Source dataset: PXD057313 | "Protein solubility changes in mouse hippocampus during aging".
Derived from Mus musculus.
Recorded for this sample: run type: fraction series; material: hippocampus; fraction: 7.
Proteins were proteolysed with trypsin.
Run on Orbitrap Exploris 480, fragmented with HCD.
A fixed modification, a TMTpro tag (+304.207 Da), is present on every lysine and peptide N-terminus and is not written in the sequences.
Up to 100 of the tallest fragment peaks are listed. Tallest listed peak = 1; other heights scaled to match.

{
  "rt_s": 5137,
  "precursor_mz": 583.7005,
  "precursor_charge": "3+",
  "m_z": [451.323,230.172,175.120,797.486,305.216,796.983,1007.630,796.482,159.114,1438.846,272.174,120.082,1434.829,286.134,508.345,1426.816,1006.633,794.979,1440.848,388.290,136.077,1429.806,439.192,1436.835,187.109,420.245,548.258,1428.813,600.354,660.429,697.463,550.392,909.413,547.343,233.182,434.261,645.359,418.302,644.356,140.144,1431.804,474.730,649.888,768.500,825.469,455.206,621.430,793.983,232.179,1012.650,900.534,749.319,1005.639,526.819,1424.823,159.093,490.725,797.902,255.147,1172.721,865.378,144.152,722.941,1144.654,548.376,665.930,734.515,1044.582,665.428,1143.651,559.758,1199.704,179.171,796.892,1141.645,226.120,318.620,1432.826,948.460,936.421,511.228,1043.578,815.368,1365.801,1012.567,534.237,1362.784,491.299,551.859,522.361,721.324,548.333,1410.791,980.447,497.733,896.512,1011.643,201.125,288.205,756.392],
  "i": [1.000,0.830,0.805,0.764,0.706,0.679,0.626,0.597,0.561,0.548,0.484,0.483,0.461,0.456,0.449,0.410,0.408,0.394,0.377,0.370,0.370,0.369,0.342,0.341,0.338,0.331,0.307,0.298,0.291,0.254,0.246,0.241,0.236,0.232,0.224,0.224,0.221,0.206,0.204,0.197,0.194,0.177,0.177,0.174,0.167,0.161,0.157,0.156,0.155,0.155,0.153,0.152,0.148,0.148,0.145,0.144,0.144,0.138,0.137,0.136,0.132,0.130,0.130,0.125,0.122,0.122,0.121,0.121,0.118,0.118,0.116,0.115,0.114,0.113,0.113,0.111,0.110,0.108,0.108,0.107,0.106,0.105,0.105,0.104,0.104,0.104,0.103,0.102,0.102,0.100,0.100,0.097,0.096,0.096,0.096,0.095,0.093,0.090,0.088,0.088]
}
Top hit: DKEAFVK (0.90)
Mass error: +8.1 ppm | Matched intensity: 17% | Cleavages seen: 5 of 6 | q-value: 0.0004 | Protein's organism: Mus musculus | Neutral mass: 1748.080 Da
Peak assignments: 120.082 F immonium | 305.216 intact tag | 420.245 b(1)+ | 451.323 y(1)+ | 491.299 b(3)++ | 526.819 b(4)++ | 550.392 y(2)+ | 600.354 b(5)++ | 649.888 b(6)++ | 665.428 y(6)++ | 665.930 y(6)++ isotope | 697.463 y(3)+ | 768.500 y(4)+ | 1199.704 b(5)+